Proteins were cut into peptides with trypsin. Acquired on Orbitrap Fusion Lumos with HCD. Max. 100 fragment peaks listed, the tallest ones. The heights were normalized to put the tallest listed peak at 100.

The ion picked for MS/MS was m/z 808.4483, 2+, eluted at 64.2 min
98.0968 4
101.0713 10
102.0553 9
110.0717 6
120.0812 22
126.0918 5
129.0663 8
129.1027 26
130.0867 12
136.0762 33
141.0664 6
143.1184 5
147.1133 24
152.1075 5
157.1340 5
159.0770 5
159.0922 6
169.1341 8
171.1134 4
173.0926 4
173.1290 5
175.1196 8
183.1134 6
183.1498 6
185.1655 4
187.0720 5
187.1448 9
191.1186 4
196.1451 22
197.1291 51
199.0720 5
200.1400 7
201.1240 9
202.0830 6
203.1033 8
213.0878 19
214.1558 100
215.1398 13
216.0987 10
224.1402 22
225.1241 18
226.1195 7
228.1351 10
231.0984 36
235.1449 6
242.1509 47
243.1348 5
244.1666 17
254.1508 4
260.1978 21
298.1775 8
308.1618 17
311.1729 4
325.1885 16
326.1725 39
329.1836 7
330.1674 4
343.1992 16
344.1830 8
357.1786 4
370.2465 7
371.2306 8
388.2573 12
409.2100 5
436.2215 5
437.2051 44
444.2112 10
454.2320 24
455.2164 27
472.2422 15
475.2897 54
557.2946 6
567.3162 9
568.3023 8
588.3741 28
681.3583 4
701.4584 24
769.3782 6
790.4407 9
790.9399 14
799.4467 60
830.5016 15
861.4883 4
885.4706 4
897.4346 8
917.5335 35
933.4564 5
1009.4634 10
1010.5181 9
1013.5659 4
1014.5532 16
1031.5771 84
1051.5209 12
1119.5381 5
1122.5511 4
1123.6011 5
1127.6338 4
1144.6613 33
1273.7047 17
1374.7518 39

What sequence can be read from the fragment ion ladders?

Precursor m/z = 808.4483, charge = 2+, neutral mass = 1614.882 Da.

y series, read from the C-terminus, starting from water plus a proton (19.018):
y1 147.1133: +128.0955 = K
y2 260.1978: +113.0845 = L/I
y3 388.2573: +128.0595 = Q
y4 475.2897: +87.0324 = S
y5 588.3741: +113.0844 = L/I
y6 701.4584: +113.0843 = L/I
y7 830.5016: +129.0432 = E
y8 917.5335: +87.0319 = S
y9 1031.5771: +114.0436 = N
y10 1144.6613: +113.0842 = L/I
y11 1273.7047: +129.0434 = E
y12 1374.7518: +101.0471 = T
Beyond the last y ion, up to the whole peptide (MH+): 241.14 = tentatively L/I + Q, order unknown

b ladder (N-terminus first), start = proton (1.007):
b2 242.1509: +241.1436 = tentatively L/I + Q, order unknown
b3 343.1992: +101.0483 = T
b4 472.2422: +129.0430 = E

From these steps alone: [gap 241.1436]TELNSELLSQLK. L is written for L/I.

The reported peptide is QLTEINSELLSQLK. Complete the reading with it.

241.1436 = QL (calculated 241.143)
Whole peptide: calculated 1614.883 Da, measured 1614.882.

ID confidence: confident, 99%
Labelled peaks: a2 214.16, y9 1031.58, p-H2O(2+) 799.45, y4 475.29, internal-LT-H2O 197.13, b2 242.15, b3-NH3 326.17, y12 1374.75, internal-TE 231.10, y8 917.53, y10 1144.66, y5 588.37, b4-NH3 455.22, y1-H2O 129.10, y1 147.11, y6 701.46, b4-H2O 454.23, b2-H2O 224.14, y2 260.20, internal-TE-H2O 213.09, b2-NH3 225.12, y11 1273.70, b3 343.20, b3-H2O 325.19, y9-NH3 1014.55, b4 472.24, y7 830.50, internal-LT 215.14, y3 388.26, y1-NH3 130.09, internal-EINS 444.21, internal-IN 228.14, a1 101.07, internal-SQ 216.10, internal-LT-CO 187.14, E immonium 102.06, b9-H2O 1010.52, b5-H2O 567.32, internal-LS 201.12, internal-LTE 344.18, internal-TE-CO 203.10, b5-NH3 568.30, y3-NH3 371.23, b8-H2O 897.43, internal-IN-CO 200.14, y3-H2O 370.25, internal-LSQ 329.18, internal-LS-H2O 183.11, internal-NS 202.08, b7-NH3 769.38, b10-H2O 1123.60, internal-LS-CO 173.13, internal-EI 243.13, b6-H2O 681.36, y9-H2O 1013.57, y10-NH3 1127.63, internal-SEL 330.17, internal-EIN 357.18, internal-LSQ-H2O 311.17